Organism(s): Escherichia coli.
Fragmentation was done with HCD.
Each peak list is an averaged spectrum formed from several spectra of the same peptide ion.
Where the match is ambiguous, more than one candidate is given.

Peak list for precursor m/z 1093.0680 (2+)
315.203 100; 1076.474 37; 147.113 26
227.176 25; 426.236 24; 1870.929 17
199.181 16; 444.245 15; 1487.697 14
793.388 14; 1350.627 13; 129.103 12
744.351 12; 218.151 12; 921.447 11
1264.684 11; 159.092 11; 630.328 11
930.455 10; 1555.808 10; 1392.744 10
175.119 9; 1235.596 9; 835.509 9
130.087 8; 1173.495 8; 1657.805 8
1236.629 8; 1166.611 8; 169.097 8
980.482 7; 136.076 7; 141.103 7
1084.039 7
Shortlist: {"LLVTTGLHDSQVQYWEPAK": 0.99}
Chemical formula: C100H153N25O30
Intensity explained: 84%
Bonds covered: 13 of 18
Protein: Protease 2 (ptrB, P24555)
Residues: 609-627
Stretches of unproven order: G6-L7, S10-V12
Peak labels:
147.113	y_1 +K
218.151	y_2 +A
315.203	y_3 +P
444.245	y_4 +E
630.328	y_5 +W
793.388	y_6 +Y
921.447	y_7 +Q
1235.596	y_10 +SQV
1350.627	y_11 +D
1487.697	y_12 +H
744.351	y_12^2
1657.805	y_14 +GL
930.455	y_16^2 +TT
227.176	b_2 +LL
835.509	b_8
1264.684	b_12
1392.744	b_13 +Q
1555.808	b_14 +Y
1870.929	b_16 +WE
129.103	y_1-H2O
130.087	y_1-NH3
426.236	y_4-H2O
199.181	a_2
141.103	int PA-CO
169.097	int PA
136.076	imm(Y)
159.092	imm(W)